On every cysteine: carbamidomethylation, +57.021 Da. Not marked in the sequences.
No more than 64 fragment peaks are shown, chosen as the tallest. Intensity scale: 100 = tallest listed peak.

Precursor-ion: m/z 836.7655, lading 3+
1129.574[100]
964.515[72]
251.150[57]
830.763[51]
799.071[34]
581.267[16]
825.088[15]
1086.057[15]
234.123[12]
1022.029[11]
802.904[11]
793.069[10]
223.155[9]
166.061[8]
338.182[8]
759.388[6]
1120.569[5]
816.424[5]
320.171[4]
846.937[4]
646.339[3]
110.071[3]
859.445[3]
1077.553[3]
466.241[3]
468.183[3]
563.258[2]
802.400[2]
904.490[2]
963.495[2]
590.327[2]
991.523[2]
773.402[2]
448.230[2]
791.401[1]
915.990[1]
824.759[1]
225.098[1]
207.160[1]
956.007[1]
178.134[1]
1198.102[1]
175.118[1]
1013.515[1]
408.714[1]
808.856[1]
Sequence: LHSQDPLLSPERTAFPEQSLSR
Confidence: very high, 99%
Theoretical neutral mass: 2507.2769 Da | Explained intensity: 90% | Bonds covered: 14 of 21 | Stretches of unproven order: P10-E11, R12-A14, P16-E17, Q18-S21
Peak annotations:
- imm H, 110.071
- y1, 175.118
- a2, 223.155
- int HS, 225.098
- b2, 251.150
- b3-H2O, 320.171
- b3, 338.182
- y7++, 408.714
- b4-H2O, 448.230
- b4, 466.241
- int HSQD, 468.183
- b5-H2O, 563.258
- b5, 581.267
- y5, 590.327
- y11++, 646.339
- y13++, 759.388
- b14++, 773.402
- b7, 791.401
- y21+++, 799.071
- y14++, 802.904
- y7, 816.424
- precursor-H2O+++, 830.763
- b15++, 846.937
- y15++, 859.445
- b8, 904.490
- y16++, 915.990
- y17-NH3++, 956.007
- y8, 963.495
- y17++, 964.515
- b9, 991.523
- y18-NH3++, 1013.515
- y18++, 1022.029
- y19-NH3++, 1077.553
- y19++, 1086.057
- y20-H2O++, 1120.569
- y20++, 1129.574
- y21++, 1198.102

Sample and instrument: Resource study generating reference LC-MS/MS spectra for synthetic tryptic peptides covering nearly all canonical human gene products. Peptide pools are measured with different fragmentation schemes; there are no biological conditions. Sample conditions: run type: standard. Fragmentation method: HCD. Material: synthetic peptides.